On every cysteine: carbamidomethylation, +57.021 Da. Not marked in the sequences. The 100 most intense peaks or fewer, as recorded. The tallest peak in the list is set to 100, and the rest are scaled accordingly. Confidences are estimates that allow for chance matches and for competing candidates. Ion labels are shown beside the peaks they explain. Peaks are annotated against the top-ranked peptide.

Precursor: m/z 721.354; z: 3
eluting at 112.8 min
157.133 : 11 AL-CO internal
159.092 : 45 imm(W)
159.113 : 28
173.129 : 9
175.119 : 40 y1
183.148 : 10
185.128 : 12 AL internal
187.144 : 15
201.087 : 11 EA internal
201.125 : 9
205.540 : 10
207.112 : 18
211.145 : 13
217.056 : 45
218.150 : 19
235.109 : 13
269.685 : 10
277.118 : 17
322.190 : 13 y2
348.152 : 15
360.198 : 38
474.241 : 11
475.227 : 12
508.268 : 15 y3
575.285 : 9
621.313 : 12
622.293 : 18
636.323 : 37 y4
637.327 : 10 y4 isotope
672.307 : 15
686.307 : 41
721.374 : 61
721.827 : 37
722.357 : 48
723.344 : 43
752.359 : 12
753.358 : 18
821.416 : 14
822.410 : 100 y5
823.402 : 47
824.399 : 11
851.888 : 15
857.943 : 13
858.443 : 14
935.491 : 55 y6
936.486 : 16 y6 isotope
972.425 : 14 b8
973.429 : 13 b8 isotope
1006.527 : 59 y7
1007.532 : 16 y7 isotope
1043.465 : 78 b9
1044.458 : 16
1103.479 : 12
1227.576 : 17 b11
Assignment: KLENNDEEALALWQWFR
Chance of being right: 90%
Lower-ranked matches: none
Modified residues: none
Elemental formula: C99H144N26O29
Calculated monoisotopic mass: 2161.0593 Da
Matched intensity: 43%
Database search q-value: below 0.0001
Neutral mass: 2161.040 Da

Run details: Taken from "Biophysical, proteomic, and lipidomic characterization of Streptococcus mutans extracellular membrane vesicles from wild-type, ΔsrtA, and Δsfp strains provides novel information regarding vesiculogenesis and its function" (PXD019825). The sample originates from Streptococcus mutans serotype C. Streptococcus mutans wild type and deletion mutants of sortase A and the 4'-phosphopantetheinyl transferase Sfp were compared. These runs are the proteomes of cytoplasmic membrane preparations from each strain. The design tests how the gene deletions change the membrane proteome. Conditions of this sample: material: cytoplasmic membrane; medium: Terleckyj defined medium; genotype: srtA deletion. The proteins were cleaved with trypsin. Analysis was carried out on Q Exactive HF.